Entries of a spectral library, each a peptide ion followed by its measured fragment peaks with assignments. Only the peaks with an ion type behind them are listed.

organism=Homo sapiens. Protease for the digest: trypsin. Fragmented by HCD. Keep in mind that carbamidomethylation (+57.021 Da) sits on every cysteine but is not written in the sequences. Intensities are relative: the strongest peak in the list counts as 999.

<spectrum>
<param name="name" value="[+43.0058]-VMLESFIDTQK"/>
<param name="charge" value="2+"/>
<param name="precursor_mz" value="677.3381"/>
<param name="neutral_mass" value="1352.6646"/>
<mz_array>120.081 129.102 130.086 143.081 147.112 215.139 217.137 230.113 235.108 243.133 245.131 246.125 257.160 258.144 274.121 275.170 312.154 330.165 348.191 359.208 364.151 374.172 376.220 387.205 463.218 473.237 477.234 491.245 516.247 585.270 604.328 751.398 820.420 821.403 838.429 949.459 967.471 1062.547 1080.553 1193.592 1211.595</mz_array>
<intensity_array>113 65 47 453 75 79 207 52 42 155 126 76 50 65 942 95 64 41 34 38 46 137 322 295 50 91 48 518 102 97 299 285 71 61 999 236 985 68 573 38 309</intensity_array>
<annotation>"imm(F)" "y1-H2O" "y1-NH3" "b1" "y1" "internal LE-CO" "internal ML-CO" "internal TQ" "internal SF" "internal LE" "internal ML" "a2" "y2-H2O" "y2-NH3" "b2" "y2" "internal LES-H2O" "internal LES" "internal SFI" "a3" "internal ESF" "internal MLE" "y3" "b3" "internal SFID" "y4-H2O" "internal LESF" "y4" "b4" "b5-H2O" "y5" "y6" "y7-H2O" "y7-NH3" "y7" "y8-H2O" "y8" "y9-H2O" "y9" "y10-H2O" "y10"</annotation>
</spectrum>
How sure: 99%

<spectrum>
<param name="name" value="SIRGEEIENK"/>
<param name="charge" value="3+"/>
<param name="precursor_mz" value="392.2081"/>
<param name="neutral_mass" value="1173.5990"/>
<mz_array>129.103 130.087 147.113 173.129 201.124 244.130 252.145 261.156 272.148 327.665 343.173 357.224 372.189 386.536 390.198 472.216 478.745 487.749 503.283 525.284 535.287 543.290 614.313 632.326 644.339 654.322 672.333 785.414</mz_array>
<intensity_array>483 148 212 999 93 168 44 577 76 32 187 35 732 35 363 164 329 526 346 100 105 484 87 95 218 84 794 79</intensity_array>
<annotation>"y1-H2O" "y1-NH3" "y1" "a2" "b2" "y2-NH3" "y4++" "y2" "b5++" "b6-H2O++" "internal RGE" "b3" "y3-H2O" "p-NH3+++" "y3" "internal RGEE" "y8-H2O++" "y8++" "y4" "b5-H2O" "y9-H2O++" "b5" "y5-H2O" "y5" "a6" "b6-H2O" "b6" "b7"</annotation>
</spectrum>
How sure: 99%